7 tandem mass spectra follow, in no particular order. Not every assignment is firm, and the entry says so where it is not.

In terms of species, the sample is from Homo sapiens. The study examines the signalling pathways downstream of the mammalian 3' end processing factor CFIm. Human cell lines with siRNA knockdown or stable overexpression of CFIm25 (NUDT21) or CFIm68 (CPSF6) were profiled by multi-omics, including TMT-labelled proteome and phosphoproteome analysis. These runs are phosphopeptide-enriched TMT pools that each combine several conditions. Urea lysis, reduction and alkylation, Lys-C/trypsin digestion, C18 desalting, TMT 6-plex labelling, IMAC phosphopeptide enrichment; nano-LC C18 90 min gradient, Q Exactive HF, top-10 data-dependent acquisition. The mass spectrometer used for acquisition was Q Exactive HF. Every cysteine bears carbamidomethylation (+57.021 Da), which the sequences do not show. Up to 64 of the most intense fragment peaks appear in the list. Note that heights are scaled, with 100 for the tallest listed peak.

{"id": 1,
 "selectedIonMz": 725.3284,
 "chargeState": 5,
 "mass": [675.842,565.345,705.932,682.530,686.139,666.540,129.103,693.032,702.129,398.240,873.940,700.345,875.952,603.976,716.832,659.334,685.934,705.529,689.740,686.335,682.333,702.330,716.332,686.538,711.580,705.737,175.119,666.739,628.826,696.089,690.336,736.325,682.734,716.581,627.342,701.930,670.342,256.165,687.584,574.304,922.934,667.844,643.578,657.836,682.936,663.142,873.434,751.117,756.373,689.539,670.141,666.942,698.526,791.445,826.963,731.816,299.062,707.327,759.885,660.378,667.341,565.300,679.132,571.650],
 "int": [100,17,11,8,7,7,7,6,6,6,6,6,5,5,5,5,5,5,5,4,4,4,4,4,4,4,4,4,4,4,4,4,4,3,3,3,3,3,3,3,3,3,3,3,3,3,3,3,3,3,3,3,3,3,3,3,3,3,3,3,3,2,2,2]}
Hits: no peptide assigned
Neutral mass: 3621.606 Da

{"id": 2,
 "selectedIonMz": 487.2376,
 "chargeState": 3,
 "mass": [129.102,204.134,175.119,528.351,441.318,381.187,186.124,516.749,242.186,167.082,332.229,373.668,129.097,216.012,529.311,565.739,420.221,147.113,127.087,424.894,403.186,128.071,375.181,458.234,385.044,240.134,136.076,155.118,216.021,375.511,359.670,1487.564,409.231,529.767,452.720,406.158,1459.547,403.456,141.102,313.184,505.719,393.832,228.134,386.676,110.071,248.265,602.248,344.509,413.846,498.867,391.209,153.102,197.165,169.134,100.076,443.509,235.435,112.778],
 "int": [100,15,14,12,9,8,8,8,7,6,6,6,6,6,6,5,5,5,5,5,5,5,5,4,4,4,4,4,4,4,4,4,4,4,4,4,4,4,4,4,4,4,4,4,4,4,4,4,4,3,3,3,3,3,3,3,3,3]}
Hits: unidentified
Neutral mass: 1458.691 Da

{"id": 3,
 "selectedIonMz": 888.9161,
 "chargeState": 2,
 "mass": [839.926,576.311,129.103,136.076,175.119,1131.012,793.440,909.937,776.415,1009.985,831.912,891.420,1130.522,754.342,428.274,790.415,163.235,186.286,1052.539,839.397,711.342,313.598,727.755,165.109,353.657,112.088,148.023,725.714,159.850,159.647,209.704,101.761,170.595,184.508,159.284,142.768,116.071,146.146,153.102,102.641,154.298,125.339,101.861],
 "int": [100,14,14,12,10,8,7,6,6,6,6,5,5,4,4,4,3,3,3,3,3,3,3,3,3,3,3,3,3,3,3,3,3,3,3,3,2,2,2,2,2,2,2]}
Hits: no peptide assigned
Neutral mass: 1775.818 Da

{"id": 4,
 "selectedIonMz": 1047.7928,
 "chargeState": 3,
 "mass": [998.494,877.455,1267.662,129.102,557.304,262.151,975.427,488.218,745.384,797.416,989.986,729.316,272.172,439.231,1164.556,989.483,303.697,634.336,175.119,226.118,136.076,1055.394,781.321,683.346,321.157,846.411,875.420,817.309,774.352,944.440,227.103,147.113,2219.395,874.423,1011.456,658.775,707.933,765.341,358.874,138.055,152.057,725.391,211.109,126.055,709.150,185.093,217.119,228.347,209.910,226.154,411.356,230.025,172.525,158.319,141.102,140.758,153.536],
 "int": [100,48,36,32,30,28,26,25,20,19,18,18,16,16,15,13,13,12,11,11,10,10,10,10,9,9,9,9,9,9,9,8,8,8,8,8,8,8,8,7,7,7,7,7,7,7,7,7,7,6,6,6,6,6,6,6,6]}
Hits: unidentified
Neutral mass: 3140.357 Da

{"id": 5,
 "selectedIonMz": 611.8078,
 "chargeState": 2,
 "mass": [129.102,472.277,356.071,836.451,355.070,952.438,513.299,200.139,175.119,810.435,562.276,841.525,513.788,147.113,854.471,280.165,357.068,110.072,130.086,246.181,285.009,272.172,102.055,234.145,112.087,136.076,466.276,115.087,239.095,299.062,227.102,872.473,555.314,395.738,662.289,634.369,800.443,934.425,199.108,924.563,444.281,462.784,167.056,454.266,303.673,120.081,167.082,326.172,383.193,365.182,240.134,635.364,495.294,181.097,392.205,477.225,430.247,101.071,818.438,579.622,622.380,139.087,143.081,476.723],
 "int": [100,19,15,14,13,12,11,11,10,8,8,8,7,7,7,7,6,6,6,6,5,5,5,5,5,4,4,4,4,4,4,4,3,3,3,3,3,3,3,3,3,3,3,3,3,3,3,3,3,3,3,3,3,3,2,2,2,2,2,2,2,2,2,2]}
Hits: unknown
Neutral mass: 1221.601 Da

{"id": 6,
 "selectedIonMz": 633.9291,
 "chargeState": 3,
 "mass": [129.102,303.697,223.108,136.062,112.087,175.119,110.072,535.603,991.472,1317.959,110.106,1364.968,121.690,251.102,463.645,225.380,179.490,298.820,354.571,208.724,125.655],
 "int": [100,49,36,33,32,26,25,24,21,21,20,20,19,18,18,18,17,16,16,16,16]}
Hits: no peptide assigned
Neutral mass: 1898.765 Da

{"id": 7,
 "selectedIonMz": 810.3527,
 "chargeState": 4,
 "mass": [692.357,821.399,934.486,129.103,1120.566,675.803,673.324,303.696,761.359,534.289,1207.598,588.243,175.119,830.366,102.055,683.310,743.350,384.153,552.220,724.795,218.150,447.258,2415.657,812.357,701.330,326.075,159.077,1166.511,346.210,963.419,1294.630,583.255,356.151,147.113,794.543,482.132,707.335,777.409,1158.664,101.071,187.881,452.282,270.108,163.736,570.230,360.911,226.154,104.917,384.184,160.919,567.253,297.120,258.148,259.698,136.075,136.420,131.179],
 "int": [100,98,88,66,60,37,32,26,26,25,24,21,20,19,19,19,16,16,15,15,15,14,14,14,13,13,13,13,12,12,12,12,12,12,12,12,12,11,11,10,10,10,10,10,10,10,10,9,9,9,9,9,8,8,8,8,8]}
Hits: no reliable match
Neutral mass: 3237.382 Da